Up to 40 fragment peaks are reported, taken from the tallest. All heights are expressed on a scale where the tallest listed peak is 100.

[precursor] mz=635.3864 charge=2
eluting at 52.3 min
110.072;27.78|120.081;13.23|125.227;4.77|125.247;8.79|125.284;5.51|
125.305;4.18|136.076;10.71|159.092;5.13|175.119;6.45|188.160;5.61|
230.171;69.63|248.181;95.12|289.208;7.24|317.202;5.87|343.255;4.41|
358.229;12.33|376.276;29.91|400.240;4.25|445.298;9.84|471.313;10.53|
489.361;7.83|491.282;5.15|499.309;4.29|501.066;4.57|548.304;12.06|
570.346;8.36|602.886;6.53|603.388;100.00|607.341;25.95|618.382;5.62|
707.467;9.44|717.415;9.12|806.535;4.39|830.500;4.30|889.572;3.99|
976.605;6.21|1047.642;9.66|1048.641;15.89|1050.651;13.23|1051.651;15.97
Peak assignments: 120.081 imm(F) | 230.171 cleaved tag | 289.208 a1 | 317.202 b1 | 376.276 y1 | 400.240 b2-CH4SO | 489.361 y2 | 499.309 b3-CH4SO | 570.346 b4-CH4SO | 603.388 precursor-CH4SO++ | 707.467 y4 | 717.415 b5-CH4SO | 806.535 y5 | 830.500 b6-CH4SO | 889.572 y6-CH4SO
Assignment: [+229.1629]-SM[+15.9949]VAFLK[+229.1629] (confidence 0.85); [+229.1629]-SM[+15.9949]VAFIK[+229.1629] (confidence 0.05)
Chemical formula: C53[13C]8H102N10[15N]2O14S
Theoretical neutral mass: 1268.7568 Da
Precursor mass error: +1.1 ppm
Backbone bonds with an ion: 5 of 6
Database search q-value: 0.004
Neutral mass: 1268.758 Da
Order not shown by the fragments: A4-F5

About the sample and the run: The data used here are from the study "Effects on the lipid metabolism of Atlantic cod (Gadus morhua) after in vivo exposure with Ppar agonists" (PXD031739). The sample derives from Gadus morhua. Experimental condition: material: liver. The protease used was trypsin. Fragmentation: HCD; instrument: Q Exactive.